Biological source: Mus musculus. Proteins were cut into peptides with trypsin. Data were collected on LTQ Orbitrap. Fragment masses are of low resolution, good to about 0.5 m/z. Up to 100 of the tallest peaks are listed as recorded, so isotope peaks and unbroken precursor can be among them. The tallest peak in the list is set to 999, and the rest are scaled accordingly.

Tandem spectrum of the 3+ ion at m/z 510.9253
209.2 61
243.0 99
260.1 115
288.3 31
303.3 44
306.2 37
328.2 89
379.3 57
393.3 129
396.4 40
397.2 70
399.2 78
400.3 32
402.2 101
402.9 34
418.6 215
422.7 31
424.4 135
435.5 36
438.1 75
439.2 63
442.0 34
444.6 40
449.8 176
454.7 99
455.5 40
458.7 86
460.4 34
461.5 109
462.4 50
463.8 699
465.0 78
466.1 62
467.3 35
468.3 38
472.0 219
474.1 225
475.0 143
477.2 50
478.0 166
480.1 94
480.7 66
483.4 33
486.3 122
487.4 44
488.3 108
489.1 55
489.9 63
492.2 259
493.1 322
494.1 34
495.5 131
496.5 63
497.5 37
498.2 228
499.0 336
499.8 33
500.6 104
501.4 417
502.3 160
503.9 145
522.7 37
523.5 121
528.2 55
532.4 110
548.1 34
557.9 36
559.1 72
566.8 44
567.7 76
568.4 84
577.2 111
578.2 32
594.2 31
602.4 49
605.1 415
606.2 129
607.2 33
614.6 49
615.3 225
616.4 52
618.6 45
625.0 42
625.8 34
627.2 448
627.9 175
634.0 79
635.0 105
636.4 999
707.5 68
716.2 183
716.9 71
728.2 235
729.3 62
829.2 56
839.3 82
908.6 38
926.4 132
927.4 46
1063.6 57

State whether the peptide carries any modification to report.
Yes, report carbamidomethylation on C2 and a heavy SILAC label on R13.

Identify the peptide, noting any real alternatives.
VC(+57.02)HAHPTLSEAFR(+6.02)
How sure: confident

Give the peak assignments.
b2 260.1 | y2 328.2 | b7-H2O²⁺ 393.3 | b3 397.2 | y3 399.2 | b7²⁺ 402.2 | b8-H2O²⁺ 449.8 | b8²⁺ 458.7 | y8²⁺ 463.8 | y12³⁺ 478.0 | b9-H2O²⁺ 493.1 | y4 528.2 | y9²⁺ 532.4 | y10²⁺ 567.7 | b5 605.1 | b5 M+1 606.2 | y5 615.3 | y5 M+1 616.4 | y11-H2O²⁺ 627.2 | y11²⁺ 636.4 | y12²⁺ 716.2 | y6 728.2 | y6 M+1 729.3 | y7 829.2 | y8 926.4 | y8 M+1 927.4 | y9 1063.6